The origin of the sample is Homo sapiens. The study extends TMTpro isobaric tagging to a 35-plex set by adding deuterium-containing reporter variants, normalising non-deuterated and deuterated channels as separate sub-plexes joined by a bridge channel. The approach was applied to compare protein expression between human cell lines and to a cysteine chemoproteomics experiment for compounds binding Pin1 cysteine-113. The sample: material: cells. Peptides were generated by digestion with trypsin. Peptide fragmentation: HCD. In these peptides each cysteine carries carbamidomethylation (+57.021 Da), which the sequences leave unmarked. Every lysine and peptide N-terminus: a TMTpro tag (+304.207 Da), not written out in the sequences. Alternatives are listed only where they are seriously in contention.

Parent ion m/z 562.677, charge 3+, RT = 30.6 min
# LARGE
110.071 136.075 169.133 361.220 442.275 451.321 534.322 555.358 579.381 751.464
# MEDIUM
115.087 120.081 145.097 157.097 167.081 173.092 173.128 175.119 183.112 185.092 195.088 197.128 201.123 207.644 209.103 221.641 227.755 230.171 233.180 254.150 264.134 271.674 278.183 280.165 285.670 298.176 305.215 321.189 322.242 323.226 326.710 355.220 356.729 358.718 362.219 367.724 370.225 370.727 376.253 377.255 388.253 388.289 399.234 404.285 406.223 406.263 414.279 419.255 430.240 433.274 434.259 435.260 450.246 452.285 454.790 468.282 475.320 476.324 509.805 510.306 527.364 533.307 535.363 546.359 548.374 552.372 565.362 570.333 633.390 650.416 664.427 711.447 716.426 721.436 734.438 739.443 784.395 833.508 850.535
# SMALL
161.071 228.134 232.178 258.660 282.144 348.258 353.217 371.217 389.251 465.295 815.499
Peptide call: HLPSPQLGTK [very likely, 95%]
Modified residues: only the fixed ones | Formula: C64[13C]14H130N16[15N]4O20 | Theoretical neutral mass: 1685.0121 Da | Source protein: Pleckstrin homology domain-containing family A member 4 (PLEKHA4, Q9H4M7) | Species: Homo sapiens | Precursor neutral mass: 1685.009 Da | Order taken from the database: Q6-G8
Peak labels: b1 = 442.28, b2 = 555.36, y1 = 451.32, immonium H = 110.07, b4-H2O^2+ = 361.22, intact tag = 305.22, b4 = 739.44, a1 = 414.28, b4^2+ = 370.23, internal-LPS-H2O = 280.17, a2 = 527.36, b2^2+ = 278.18, b4-H2O = 721.44, b1^2+ = 221.64, internal-LPS = 298.18, y5 = 850.54, b3^2+ = 326.71, internal-PSP-H2O = 264.13, y2 = 552.37, a4 = 711.45, y5-NH3 = 833.51, y6-H2O^2+ = 465.30, internal-PSP = 282.14